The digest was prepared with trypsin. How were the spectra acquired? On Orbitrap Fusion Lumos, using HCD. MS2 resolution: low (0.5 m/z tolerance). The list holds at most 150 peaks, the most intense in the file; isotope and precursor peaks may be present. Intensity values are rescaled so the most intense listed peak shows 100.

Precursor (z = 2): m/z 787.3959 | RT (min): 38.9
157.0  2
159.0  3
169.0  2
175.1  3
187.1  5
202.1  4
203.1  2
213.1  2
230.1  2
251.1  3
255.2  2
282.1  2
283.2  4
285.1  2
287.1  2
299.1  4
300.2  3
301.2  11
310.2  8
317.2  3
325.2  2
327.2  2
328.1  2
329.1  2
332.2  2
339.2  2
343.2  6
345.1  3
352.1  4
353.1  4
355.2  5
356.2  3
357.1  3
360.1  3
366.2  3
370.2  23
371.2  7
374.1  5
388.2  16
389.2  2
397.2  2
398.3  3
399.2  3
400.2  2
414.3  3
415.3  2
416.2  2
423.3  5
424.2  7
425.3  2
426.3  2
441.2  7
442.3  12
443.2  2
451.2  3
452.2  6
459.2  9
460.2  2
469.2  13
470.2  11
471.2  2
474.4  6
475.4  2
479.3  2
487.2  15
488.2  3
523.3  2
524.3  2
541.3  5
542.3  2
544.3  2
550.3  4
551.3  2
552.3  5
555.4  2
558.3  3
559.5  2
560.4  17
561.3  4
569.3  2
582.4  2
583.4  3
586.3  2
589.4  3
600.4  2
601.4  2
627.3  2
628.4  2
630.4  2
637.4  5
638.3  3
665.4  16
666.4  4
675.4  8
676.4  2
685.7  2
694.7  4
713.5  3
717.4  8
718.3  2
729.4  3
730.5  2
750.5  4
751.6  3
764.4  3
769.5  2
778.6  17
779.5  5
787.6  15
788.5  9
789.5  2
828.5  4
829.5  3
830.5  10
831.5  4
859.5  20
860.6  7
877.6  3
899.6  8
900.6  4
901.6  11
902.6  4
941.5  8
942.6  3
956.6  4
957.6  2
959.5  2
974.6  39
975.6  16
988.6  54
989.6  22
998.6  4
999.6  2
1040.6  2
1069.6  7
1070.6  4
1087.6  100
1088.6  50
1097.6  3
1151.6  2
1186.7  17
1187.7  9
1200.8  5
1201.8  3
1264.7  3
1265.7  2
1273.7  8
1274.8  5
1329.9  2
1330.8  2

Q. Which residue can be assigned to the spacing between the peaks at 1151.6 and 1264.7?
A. It works out to 113.1, which fits leucine or isoleucine (L/I) (residue mass 113.1).

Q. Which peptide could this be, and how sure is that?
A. ADNSVLDALDHLYK [99%]

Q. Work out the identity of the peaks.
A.
y2 310.2
y3 423.3
y4 560.4
y5 675.4
y7 859.5
y8 974.6
y9 1087.6
y10 1186.7
y11 1273.7
b2 187.1
b3 301.2
b4 388.2
b5 487.2
b6 600.4
b9 899.6
b11 1151.6
b12 1264.7
y8-H2O 956.6
y9-H2O 1069.6
b2-H2O 169.0
b3-H2O 283.2
b4-H2O 370.2
b5-H2O 469.2
b6-H2O 582.4
b6-NH3 583.4
a2 159.0
a5 459.2
precursor-H2O++ 778.6
b4 iso1 389.2
b5 iso1 488.2
y4 iso1 561.3
y5 iso1 676.4
y7 iso1 860.6
b9 iso1 900.6
y8 iso1 975.6
y9 iso1 1088.6
y10 iso1 1187.7
b12 iso1 1265.7
y11 iso1 1274.8